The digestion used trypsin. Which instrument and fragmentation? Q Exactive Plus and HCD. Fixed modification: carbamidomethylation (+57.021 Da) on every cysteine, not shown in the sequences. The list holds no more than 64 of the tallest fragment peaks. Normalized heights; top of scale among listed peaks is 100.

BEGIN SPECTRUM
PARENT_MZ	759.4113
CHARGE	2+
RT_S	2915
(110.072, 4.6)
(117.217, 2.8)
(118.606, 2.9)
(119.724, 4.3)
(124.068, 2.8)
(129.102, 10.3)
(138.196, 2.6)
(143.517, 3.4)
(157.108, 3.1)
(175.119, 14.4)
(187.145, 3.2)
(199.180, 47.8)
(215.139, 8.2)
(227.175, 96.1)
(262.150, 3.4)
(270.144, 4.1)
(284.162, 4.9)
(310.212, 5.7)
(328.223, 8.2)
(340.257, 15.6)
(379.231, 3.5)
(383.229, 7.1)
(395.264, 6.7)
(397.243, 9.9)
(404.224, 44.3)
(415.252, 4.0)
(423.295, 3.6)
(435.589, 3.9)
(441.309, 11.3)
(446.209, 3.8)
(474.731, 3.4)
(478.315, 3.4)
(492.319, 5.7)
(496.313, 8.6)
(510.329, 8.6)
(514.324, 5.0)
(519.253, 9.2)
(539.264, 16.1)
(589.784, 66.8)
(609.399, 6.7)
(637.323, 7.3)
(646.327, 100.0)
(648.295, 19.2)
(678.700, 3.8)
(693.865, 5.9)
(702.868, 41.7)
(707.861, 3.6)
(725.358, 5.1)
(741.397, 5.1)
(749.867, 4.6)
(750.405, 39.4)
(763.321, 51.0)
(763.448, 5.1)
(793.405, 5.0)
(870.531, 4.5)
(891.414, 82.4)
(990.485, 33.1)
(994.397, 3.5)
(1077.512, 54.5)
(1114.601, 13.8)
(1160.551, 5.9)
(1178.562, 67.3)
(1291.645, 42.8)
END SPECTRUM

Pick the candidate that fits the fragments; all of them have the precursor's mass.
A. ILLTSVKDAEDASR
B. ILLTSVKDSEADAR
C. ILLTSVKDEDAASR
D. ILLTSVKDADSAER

C, namely ILLTSVKDEDAASR.

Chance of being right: 0.99
Fragment annotation: 157.11 y1-H2O; 175.12 y1; 187.15 int. LT-CO; 199.18 a2; 215.14 int. LT; 227.18 b2; 262.15 y2; 310.21 int. LLT-H2O; 328.22 int. LLT; 340.26 b3; 404.22 y4; 415.25 int. LLTS; 423.30 b4-H2O; 441.31 b4; 446.21 y8^2; 510.33 b5-H2O; 519.25 y5; 539.26 y10^2; 589.78 y11^2; 609.40 b6-H2O; 637.32 y12-H2O^2; 646.33 y12^2; 648.30 y6; 693.87 y13-H2O^2; 702.87 y13^2; 750.41 prec-H2O^2; 763.32 y7; 870.53 b8; 891.41 y8; 990.49 y9; 1077.51 y10; 1114.60 b10; 1160.55 y11-H2O; 1178.56 y11; 1291.65 y12